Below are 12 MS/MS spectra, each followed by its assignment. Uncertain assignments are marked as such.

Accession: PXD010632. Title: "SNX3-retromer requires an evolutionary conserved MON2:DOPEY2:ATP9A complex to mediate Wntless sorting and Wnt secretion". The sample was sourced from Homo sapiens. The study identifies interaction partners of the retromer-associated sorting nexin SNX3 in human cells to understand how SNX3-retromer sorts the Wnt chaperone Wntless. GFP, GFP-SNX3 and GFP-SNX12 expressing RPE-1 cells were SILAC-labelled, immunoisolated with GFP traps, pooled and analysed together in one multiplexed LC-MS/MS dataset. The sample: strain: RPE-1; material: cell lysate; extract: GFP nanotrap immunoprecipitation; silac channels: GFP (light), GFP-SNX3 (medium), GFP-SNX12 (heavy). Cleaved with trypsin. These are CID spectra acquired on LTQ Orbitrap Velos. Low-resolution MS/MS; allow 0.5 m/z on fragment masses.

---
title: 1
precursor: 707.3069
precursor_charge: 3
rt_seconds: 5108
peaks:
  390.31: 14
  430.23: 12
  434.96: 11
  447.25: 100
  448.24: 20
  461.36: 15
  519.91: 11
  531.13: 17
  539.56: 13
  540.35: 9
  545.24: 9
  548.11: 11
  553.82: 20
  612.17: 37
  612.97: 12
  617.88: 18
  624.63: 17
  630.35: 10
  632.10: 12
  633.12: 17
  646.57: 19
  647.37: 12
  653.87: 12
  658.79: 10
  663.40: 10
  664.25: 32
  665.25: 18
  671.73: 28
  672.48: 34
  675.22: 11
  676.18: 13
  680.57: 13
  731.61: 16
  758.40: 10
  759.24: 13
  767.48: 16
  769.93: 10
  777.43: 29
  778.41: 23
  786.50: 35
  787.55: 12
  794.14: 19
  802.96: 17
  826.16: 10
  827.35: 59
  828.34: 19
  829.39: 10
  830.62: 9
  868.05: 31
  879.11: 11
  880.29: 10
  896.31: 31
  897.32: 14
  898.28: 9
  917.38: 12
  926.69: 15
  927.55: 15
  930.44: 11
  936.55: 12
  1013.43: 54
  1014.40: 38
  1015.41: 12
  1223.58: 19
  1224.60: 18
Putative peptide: C(cam)SHYPNHPLWYTLC(cam)DR isolated at M+1 (likely, 70%) / C(cam)SHYPN(deam)HPLWYTLC(cam)DR (long shot, 15%)
The 1 Da shift has two readings: isotope or deamidation.
Organism: Escherichia coli
Annotated peaks, assuming the first: 664.25 (y5); 827.35 (y6); 1013.43 (y7); 1223.58 (y9); 612.17 (y9²⁺); 786.50 (y12²⁺); 868.05 (y13²⁺); 936.55 (y14²⁺); 548.11 (b4); 759.24 (b6); 896.31 (b7); 553.82 (b9²⁺); 769.93 (b12-H2O²⁺); 665.25 (y5+i); 828.34 (y6+i); 897.32 (b7+i); 1014.40 (y7+i); 1224.60 (y9+i)

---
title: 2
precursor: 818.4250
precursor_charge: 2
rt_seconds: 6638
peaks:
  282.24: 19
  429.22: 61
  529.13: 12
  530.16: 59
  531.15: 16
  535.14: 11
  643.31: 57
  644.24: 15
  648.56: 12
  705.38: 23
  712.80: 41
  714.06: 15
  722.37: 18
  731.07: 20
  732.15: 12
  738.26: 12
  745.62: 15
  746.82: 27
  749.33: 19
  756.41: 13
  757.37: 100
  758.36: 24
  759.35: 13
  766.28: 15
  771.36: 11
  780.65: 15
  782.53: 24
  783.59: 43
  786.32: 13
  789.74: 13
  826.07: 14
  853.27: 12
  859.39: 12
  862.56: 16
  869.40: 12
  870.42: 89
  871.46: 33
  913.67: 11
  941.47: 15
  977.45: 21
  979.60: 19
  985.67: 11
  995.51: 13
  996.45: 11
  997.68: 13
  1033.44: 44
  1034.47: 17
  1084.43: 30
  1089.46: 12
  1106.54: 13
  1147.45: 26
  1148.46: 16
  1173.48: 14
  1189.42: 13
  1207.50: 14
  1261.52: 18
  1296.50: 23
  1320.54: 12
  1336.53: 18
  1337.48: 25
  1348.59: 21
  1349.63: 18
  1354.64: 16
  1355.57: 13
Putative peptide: SSISNNYLNLTFPR(+10) (near certain, 99%)
Precursor mass error: +3.8 ppm
Intensity explained: 56%
Organism: Homo sapiens
Residues the ladder does not order: S1-I3, P13-R14
Annotated peaks: 282.24 (y2); 429.22 (y3); 530.16 (y4); 643.31 (y5); 757.37 (y6); 870.42 (y7); 1033.44 (y8); 1147.45 (y9); 1261.52 (y10); 1348.59 (y11); 766.28 (b7); 1106.54 (b10); 1207.50 (b11); 1354.64 (b12); 1089.46 (b10-NH3); 1189.42 (b11-H2O); 1336.53 (b12-H2O); 1337.48 (b12-NH3); 738.26 (a7); 531.15 (y4+i); 644.24 (y5+i); 758.36 (y6+i); 871.46 (y7+i); 1034.47 (y8+i); 1148.46 (y9+i); 1349.63 (y11+i); 1355.57 (b12+i)

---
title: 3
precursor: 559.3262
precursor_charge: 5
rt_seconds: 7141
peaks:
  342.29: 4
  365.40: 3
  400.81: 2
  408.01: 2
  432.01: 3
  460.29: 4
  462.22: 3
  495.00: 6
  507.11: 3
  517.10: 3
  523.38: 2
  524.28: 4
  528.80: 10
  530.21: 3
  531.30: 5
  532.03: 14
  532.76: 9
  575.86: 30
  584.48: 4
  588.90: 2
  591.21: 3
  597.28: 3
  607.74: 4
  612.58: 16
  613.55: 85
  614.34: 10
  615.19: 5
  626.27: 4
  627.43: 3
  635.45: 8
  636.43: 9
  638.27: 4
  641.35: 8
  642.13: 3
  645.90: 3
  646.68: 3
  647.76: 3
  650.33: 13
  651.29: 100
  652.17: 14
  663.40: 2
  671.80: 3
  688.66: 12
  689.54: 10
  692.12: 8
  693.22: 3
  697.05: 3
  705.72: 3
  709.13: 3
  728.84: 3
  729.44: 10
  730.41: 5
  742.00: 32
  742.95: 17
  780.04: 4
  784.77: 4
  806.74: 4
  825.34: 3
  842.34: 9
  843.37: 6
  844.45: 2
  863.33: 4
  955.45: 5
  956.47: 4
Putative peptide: LVEVQC(cam)LLLLEVLGGSHK(+4)HAVDGAVK(+4) (near certain, 99%)
Precursor mass error: +2.7 ppm
Intensity explained: 49%
Organism: Homo sapiens
Residues the ladder does not order: L1-E3, V4-C6, L10-E11, V12-H19, A20-K26
Annotated peaks: 663.40 (y7); 742.00 (y15²⁺); 575.86 (y17³⁺); 613.55 (y18³⁺); 651.29 (y19³⁺); 342.29 (b3); 729.44 (b6); 842.34 (b7); 955.45 (b8); 730.41 (b6+i)

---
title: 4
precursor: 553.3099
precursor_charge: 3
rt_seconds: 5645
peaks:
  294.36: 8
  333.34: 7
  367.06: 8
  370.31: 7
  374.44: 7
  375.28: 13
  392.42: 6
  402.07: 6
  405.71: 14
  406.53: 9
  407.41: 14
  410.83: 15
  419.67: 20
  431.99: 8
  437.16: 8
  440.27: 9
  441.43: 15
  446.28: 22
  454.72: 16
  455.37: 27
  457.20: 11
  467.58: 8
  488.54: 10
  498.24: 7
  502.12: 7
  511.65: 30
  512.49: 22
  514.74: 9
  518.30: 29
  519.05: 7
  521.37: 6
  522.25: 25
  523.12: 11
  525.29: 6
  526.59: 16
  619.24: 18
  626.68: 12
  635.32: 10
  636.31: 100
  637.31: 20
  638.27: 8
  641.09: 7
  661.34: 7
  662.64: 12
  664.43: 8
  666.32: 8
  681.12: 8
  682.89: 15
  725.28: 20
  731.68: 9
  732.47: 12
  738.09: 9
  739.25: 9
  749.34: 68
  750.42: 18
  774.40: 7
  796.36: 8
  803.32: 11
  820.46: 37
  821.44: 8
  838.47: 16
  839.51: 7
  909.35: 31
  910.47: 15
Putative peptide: VR(+6)ESSC(cam)LALNDLLR(+6) (near certain, 99%)
Precursor mass error: +3.5 ppm
Intensity explained: 56%
Organism: Homo sapiens
Residues the ladder does not order: V1-C6, D11-L12
Annotated peaks: 522.25 (y4); 636.31 (y5); 749.34 (y6); 375.28 (y6²⁺); 820.46 (y7); 467.58 (y8²⁺); 725.28 (b6); 838.47 (b7); 419.67 (b7²⁺); 909.35 (b8); 455.37 (b8²⁺); 511.65 (b9²⁺); 682.89 (b12²⁺); 739.25 (b13²⁺); 446.28 (b8-H2O²⁺); 410.83 (y7²⁺ or b7-H2O²⁺); 523.12 (y4+i); 637.31 (y5+i); 750.42 (y6+i); 821.44 (y7+i); 839.51 (b7+i); 910.47 (b8+i)

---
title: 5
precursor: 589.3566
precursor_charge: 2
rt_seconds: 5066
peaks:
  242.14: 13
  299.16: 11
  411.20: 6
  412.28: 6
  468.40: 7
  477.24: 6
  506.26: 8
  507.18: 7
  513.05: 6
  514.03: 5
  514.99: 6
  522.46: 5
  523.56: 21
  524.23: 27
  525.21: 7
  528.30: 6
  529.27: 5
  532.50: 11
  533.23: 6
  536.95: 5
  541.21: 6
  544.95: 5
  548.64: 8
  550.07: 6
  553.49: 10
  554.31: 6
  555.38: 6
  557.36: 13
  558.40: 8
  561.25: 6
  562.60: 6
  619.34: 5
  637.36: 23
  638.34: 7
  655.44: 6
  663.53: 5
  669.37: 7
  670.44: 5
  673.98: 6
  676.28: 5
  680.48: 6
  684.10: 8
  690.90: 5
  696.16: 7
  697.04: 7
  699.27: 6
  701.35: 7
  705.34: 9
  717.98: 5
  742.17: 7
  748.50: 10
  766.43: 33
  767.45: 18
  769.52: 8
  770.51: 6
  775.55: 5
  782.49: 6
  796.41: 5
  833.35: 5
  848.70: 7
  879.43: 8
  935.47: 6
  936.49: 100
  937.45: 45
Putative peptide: IQGLELQQIK(+8) (near certain, 99%)
Precursor mass error: +2.4 ppm
Intensity explained: 49%
Organism: Homo sapiens
Residues the ladder does not order: I1-Q2, L6-Q7, Q8-K10
Annotated peaks: 637.36 (y5); 766.43 (y6); 879.43 (y7); 936.49 (y8); 242.14 (b2); 299.16 (b3); 541.21 (b5); 782.49 (b7); 506.26 (y4-H2O); 619.34 (y5-H2O); 748.50 (y6-H2O); 524.23 (y4 or b5-NH3); 638.34 (y5+i); 767.45 (y6+i); 937.45 (y8+i)

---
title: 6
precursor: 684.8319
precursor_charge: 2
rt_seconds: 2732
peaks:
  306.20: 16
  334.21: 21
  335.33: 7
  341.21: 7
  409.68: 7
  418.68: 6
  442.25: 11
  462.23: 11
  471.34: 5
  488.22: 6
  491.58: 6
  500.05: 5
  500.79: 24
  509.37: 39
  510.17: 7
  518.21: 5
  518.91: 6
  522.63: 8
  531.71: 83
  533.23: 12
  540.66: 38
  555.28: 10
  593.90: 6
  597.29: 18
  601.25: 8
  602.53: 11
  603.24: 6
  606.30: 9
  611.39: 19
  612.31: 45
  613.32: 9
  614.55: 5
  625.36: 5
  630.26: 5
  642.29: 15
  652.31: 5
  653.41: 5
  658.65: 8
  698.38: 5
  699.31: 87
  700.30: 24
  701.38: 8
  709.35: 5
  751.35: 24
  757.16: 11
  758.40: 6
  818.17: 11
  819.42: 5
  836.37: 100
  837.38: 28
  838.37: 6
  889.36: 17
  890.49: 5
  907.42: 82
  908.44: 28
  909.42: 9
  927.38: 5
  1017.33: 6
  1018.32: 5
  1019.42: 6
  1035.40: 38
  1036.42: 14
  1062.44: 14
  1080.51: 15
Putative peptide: FWQAHSGIC(cam)TR(+6) (near certain, 99%)
Precursor mass error: -0.6 ppm
Intensity explained: 61%
Organism: Homo sapiens
Residues the ladder does not order: C9-R11
Annotated peaks: 442.25 (y3); 555.28 (y4); 612.31 (y5); 699.31 (y6); 836.37 (y7); 418.68 (y7²⁺); 907.42 (y8); 1035.40 (y9); 518.21 (y9²⁺); 611.39 (y10²⁺); 334.21 (b2); 462.23 (b3); 533.23 (b4); 927.38 (b8); 819.42 (y7-NH3); 889.36 (y8-H2O); 509.37 (y9-H2O²⁺); 652.31 (b5-H2O); 306.20 (a2); 642.29 (a5); 613.32 (y5+i); 700.30 (y6+i); 837.38 (y7+i); 890.49 (y8-H2O+i); 908.44 (y8+i); 1036.42 (y9+i)

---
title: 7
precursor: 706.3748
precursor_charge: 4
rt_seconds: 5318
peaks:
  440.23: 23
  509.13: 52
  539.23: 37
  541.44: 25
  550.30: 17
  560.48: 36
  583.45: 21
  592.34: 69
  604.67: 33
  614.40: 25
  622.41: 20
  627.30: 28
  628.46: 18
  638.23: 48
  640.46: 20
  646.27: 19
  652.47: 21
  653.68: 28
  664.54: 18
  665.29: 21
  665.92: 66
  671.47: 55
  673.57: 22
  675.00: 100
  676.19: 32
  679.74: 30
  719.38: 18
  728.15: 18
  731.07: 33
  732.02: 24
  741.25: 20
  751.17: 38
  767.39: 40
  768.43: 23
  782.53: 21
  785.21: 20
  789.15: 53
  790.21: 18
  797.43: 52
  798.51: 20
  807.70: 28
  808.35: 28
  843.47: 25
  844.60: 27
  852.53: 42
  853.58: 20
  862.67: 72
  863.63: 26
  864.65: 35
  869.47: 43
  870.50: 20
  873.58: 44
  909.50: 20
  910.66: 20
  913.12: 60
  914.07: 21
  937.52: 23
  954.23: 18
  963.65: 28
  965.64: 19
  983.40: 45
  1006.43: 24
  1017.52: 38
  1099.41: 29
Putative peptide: HK(+8)PGIVQETTFDLGGDIHSGTALPTSK(+8) (near certain, 99%)
Precursor mass error: +4.2 ppm
Intensity explained: 30%
Organism: Homo sapiens
Residues the ladder does not order: H1-I5, Q7-E8, D12-L13, G14-D16, G20-L23, P24-K27
Annotated peaks: 440.23 (y4); 782.53 (y8); 869.47 (y9); 1006.43 (y10); 560.48 (y11²⁺); 675.00 (y14²⁺); 789.15 (y16²⁺); 862.67 (y17²⁺); 913.12 (y18²⁺); 963.65 (y19²⁺); 541.44 (b5); 640.46 (b6); 550.30 (b10²⁺); 852.53 (b16²⁺); 622.41 (b6-H2O); 870.50 (y9+i)

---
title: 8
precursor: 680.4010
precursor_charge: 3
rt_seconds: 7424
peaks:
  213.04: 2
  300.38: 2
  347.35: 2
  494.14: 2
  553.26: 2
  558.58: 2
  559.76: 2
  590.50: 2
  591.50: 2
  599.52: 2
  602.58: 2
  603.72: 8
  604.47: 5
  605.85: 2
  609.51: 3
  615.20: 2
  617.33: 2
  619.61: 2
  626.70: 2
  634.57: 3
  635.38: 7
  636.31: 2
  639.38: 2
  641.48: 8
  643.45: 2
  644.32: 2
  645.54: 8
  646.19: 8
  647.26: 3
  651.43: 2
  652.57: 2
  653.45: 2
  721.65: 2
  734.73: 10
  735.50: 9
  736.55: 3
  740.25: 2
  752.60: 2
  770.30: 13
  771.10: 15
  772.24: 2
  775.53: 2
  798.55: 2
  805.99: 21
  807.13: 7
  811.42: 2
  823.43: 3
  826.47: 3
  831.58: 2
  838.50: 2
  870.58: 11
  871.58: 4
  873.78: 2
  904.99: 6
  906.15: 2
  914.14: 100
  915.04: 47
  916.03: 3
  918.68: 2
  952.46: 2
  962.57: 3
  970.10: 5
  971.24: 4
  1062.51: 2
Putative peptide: VLSEAAISASLEK(+4)FEIPVK(+4) (near certain, 99%)
Precursor mass error: +0.5 ppm
Intensity explained: 41%
Organism: Homo sapiens
Residues the ladder does not order: V1-L2, I7-K19
Annotated peaks: 734.73 (y13²⁺); 770.30 (y14²⁺); 805.99 (y15²⁺); 870.58 (y16²⁺); 914.14 (y17²⁺); 643.45 (b13-H2O²⁺)

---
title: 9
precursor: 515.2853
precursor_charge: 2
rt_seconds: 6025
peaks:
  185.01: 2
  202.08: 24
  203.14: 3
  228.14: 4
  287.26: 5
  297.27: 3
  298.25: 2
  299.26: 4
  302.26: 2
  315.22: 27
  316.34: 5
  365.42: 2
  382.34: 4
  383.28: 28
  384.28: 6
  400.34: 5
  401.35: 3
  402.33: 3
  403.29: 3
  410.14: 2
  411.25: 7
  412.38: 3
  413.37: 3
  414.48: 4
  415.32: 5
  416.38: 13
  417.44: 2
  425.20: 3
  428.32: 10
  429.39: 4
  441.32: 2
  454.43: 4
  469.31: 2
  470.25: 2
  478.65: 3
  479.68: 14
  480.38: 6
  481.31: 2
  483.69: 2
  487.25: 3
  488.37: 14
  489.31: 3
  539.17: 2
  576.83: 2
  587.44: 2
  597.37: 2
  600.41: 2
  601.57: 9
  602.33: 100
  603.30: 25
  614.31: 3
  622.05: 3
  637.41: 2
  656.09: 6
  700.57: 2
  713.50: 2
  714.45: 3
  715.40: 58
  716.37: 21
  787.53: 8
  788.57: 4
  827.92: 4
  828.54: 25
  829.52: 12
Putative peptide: SNLIWNFK(+8) (near certain, 99%)
Precursor mass error: +2.5 ppm
Intensity explained: 65%
Organism: Homo sapiens
Residues the ladder does not order: S1-N2, F7-K8
Annotated peaks: 302.26 (y2); 416.38 (y3); 602.33 (y4); 715.40 (y5); 828.54 (y6); 202.08 (b2); 315.22 (b3); 428.32 (b4); 614.31 (b5); 185.01 (b2-NH3); 297.27 (b3-H2O); 411.25 (b4-NH3); 597.37 (b5-NH3); 287.26 (a3); 400.34 (a4); 412.38 (b4-NH3+i); 417.44 (y3+i); 429.39 (b4+i); 603.30 (y4+i); 716.37 (y5+i); 829.52 (y6+i)

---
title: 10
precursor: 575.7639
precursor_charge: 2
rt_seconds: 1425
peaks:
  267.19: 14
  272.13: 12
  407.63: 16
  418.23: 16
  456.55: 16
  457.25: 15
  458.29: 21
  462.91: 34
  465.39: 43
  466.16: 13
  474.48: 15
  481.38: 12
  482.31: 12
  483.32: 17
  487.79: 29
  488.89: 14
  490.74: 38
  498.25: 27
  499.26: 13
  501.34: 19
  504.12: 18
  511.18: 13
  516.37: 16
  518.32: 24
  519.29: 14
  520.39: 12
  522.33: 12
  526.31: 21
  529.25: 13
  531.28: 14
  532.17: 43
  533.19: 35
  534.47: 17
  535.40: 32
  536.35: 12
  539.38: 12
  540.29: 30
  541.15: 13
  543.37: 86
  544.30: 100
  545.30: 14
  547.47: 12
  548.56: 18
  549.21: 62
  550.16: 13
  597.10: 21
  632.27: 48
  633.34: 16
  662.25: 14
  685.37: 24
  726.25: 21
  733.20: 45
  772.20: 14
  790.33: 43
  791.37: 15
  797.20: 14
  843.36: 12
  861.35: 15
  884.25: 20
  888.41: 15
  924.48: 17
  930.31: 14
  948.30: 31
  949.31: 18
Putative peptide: TTSAGTGGM(ox)WR(+10) (near certain, 99%)
Precursor mass error: +1.8 ppm
Intensity explained: 18%
Organism: Homo sapiens
Residues the ladder does not order: M9-R11
Annotated peaks: 518.32 (y3); 632.27 (y5); 733.20 (y6); 790.33 (y7); 861.35 (y8); 948.30 (y9); 418.23 (b5); 272.13 (b3-H2O); 791.37 (y7+i); 949.31 (y9+i)

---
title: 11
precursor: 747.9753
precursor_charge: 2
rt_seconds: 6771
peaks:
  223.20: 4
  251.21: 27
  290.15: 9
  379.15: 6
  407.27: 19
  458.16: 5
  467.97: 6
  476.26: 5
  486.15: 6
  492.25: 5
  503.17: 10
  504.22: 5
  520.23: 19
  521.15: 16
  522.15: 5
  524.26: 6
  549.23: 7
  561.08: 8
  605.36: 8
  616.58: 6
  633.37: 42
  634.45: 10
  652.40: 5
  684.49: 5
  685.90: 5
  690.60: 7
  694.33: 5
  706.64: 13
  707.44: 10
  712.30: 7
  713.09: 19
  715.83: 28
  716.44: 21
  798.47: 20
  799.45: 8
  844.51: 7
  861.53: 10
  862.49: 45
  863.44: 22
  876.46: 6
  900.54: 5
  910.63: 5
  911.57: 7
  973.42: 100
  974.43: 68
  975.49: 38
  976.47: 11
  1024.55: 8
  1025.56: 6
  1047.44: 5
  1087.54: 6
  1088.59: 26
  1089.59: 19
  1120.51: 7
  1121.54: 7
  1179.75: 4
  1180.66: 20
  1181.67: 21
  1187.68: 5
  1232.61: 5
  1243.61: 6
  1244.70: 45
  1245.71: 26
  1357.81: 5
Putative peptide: HLGVILPAVM(ox)LALK(+4) (near certain, 99%)
Precursor mass error: +3.7 ppm
Intensity explained: 40%
Organism: Homo sapiens
Residues the ladder does not order: P7-A8, L11-K14
Annotated peaks: 694.33 (y6); 862.49 (y8); 1088.59 (y10); 1187.68 (y11); 1244.70 (y12); 1357.81 (y13); 251.21 (b2); 407.27 (b4); 520.23 (b5); 633.37 (b6); 900.54 (b9); 1047.44 (b10); 524.26 (b10²⁺); 844.51 (y8-H2O); 290.15 (b3-H2O); 712.30 (b7-H2O); 223.20 (a2); 379.15 (a4); 492.25 (a5); 605.36 (a6); 634.45 (b6+i); 863.44 (y8+i); 1089.59 (y10+i); 1245.71 (y12+i)

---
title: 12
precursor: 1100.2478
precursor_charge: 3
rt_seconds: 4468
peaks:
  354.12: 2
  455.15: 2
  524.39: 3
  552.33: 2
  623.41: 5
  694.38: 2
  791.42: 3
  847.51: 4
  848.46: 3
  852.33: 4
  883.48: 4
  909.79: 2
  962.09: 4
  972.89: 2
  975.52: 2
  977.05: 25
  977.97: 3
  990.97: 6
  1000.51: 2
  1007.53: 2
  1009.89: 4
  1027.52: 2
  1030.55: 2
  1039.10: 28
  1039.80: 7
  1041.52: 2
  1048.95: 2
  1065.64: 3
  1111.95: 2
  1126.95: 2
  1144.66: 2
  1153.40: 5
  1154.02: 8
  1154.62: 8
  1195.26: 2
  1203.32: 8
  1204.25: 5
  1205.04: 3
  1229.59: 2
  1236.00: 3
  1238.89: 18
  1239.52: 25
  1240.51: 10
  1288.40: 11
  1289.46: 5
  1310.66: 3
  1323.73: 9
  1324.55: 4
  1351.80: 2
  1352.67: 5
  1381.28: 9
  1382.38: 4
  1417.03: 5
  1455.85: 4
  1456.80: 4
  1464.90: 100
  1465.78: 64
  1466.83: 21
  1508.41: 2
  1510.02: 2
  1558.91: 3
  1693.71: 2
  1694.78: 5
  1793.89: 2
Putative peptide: LASVPAGGAVAVSAAPGSAAPAAGSAPAAAEEK(+8)K(+8)DEK(+8) (very likely, 90%)
Precursor mass error: -1.6 ppm
Intensity explained: 53%
Organism: Homo sapiens
Residues the ladder does not order: L1-V4, P5-G8, V12-G17, S18-A20, P21-S25, P27-A29, A30-D35, E36-K37
Annotated peaks: 1000.51 (y8); 1239.52 (y11); 1310.66 (y12); 1693.71 (y17); 847.51 (y17²⁺); 962.09 (y20²⁺); 1203.32 (y26²⁺); 1238.89 (y27²⁺); 1288.40 (y28²⁺); 1323.73 (y29²⁺); 1464.90 (y33²⁺); 977.05 (y33³⁺); 1508.41 (b35²⁺); 1065.64 (y23-H2O²⁺); 1144.66 (y25-H2O²⁺); 1229.59 (y27-H2O²⁺); 1455.85 (y33-H2O²⁺); 1039.10 (y22²⁺ or y35³⁺); 1240.51 (y11+i)